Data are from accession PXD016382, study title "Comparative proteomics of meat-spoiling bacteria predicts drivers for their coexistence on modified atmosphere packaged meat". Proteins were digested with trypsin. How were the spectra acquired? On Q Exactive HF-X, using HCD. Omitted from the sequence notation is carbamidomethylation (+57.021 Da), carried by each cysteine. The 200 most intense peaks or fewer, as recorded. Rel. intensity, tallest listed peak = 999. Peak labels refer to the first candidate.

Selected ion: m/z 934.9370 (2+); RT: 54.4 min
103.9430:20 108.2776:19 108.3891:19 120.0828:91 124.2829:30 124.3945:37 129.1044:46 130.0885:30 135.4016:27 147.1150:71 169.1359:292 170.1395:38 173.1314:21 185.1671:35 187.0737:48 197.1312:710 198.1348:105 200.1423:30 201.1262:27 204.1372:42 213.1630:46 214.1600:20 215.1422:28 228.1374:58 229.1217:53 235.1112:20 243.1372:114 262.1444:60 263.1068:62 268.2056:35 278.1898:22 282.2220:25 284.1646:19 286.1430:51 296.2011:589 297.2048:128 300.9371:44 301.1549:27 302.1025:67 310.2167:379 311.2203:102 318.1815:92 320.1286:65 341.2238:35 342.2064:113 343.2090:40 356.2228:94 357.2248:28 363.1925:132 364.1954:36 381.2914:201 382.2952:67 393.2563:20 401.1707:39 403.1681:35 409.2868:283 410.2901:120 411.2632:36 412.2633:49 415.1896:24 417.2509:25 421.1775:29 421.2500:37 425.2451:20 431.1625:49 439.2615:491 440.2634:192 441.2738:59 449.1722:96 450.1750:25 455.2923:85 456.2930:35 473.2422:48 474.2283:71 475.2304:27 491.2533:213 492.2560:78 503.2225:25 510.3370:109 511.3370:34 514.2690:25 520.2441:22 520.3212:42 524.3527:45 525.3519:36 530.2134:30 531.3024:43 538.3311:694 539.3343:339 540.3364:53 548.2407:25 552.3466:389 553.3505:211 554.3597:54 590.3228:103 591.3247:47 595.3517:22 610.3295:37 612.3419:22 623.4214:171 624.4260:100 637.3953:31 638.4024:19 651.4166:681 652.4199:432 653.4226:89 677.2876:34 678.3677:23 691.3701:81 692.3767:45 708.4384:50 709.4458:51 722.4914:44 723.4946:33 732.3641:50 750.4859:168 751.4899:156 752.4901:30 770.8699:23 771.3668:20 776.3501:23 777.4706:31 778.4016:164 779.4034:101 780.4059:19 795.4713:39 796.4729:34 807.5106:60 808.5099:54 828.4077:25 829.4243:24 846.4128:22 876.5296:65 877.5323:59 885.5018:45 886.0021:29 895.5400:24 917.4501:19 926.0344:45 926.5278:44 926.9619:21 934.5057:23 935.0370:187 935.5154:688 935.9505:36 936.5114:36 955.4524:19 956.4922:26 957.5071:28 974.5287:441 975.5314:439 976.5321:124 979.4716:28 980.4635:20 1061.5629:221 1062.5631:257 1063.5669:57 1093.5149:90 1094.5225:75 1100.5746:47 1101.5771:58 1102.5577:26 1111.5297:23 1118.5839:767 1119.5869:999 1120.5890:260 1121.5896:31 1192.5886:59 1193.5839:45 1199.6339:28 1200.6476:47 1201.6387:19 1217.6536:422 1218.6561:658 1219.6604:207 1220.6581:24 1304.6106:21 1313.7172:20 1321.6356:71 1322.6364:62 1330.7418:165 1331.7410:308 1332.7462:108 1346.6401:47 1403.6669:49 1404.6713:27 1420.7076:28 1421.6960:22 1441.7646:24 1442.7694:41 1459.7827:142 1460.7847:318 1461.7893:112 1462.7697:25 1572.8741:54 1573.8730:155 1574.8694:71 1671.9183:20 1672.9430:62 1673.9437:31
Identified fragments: 120.08 (immonium F), 129.10 (y1-H2O+), 130.09 (y1-NH3+), 147.12 (y1+), 204.14 (y2+), 235.11 (a2+), 263.11 (b2+), 301.15 (y3-NH3+), 318.18 (y3+), 320.13 (b3+), 417.25 (y4+), 421.18 (a4+), 431.16 (b4-H2O+), 449.17 (b4+), 450.18 (b4+ isotope), 514.27 (y5-NH3+), 520.24 (a5+), 548.24 (b5+), 677.29 (b6+), 678.37 (y6+), 776.35 (b7+), 979.47 (y9+), 1093.51 (y10+), 1094.52 (y10+ isotope), 1192.59 (y11+), 1193.58 (y11+ isotope), 1304.61 (y12-NH3+), 1321.64 (y12+), 1322.64 (y12+ isotope), 1403.67 (y13-NH3+), 1404.67 (y13-NH3+ isotope), 1420.71 (y13+)
Shortlist: {"FDGEVEVND[-18.0106]GFFNVNGK": 0.35}